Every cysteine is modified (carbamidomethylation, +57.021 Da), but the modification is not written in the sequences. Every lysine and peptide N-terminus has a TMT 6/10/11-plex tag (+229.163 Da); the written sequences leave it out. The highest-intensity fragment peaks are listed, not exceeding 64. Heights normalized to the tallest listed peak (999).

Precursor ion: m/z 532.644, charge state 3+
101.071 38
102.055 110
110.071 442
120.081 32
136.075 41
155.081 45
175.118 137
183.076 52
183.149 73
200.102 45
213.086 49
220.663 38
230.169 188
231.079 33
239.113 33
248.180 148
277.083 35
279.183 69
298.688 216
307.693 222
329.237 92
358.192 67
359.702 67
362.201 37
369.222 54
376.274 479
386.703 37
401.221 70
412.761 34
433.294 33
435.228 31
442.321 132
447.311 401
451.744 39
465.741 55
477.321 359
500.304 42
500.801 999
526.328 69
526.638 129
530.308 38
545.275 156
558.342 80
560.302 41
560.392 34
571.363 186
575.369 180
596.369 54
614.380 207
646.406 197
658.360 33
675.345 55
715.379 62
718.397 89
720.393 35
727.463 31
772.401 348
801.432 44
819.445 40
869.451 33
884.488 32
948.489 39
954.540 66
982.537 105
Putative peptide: EADLGGPIHTK
Estimated probability: 0.99
Mods: only the fixed ones | Formula: C65[13C]8H120N16[15N]2O21 | Monoisotopic mass: 1594.9085 Da | Bond coverage: 8 of 10 | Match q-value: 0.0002 | Species: Oceanidesulfovibrio marinus | Order taken from the database: E1-D3
Labelled peaks: 102.055 -> E immonium | 110.071 -> H immonium | 155.081 -> internal GP | 230.169 -> cleaved tag | 239.113 -> internal HT | 298.688 -> y3-H2O++ | 307.693 -> y3++ | 376.274 -> y1+ | 412.761 -> y5++ | 477.321 -> y2+ | 526.328 -> y8++ | 526.638 -> parent-H2O+++ | 545.275 -> b3+ | 560.302 -> b9++ | 596.369 -> y3-H2O+ | 614.380 -> y3+ | 658.360 -> b4+ | 715.379 -> b5+ | 727.463 -> y4+ | 772.401 -> b6+ | 869.451 -> b7+ | 954.540 -> a8+ | 982.537 -> b8+

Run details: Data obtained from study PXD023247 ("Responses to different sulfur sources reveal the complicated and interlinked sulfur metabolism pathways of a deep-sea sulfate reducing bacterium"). This one is from Oceanidesulfovibrio marinus. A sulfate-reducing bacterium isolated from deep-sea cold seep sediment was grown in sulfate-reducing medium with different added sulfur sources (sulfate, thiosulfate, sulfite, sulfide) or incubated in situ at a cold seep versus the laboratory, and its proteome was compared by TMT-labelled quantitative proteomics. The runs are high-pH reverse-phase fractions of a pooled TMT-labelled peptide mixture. Sample conditions: run type: fraction series; strain: CS1; material: cells. Enzymatic digestion was performed using trypsin. MS instrument: Q Exactive Plus | fragmentation: HCD.